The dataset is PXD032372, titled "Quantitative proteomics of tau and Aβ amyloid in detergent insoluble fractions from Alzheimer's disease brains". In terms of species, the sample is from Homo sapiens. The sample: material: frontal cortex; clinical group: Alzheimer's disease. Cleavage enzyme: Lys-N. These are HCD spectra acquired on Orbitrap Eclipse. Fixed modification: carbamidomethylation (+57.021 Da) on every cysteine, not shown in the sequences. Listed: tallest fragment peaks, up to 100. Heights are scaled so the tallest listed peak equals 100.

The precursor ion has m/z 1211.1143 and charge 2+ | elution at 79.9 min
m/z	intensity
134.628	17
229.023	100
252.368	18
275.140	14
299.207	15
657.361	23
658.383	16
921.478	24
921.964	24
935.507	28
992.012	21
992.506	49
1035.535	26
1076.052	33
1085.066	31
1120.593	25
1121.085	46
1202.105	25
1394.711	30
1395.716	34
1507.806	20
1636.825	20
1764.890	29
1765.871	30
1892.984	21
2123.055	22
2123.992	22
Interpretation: KAVTEQGAELSNEERNLLSVAY
Posterior probability: 90%
Modifications: none
Formula: C103H169N29O38
Calculated mass: 2420.2183 Da
Intensity explained: 55%
Bond coverage: 10 of 21
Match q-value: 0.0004
Protein: 14-3-3 protein theta (YWHAQ, P27348)
Ion assignments:
mz,ion
1394.711,y12
1507.806,y13 +L
1636.825,y14 +E
1764.890,y16 +GA
1892.984,y17 +Q
2123.055,y19 +TE
299.207,b3 +KAV
657.361,b6 +TEQ
992.012,b18 2+
1035.535,b19 2+ +S
1085.066,b20 2+ +V
1120.593,b21 2+ +A
1076.052,b20-H2O 2+
1202.105,precursor-H2O 2+
1121.085,b21 2+ M+1
1395.716,y12 M+1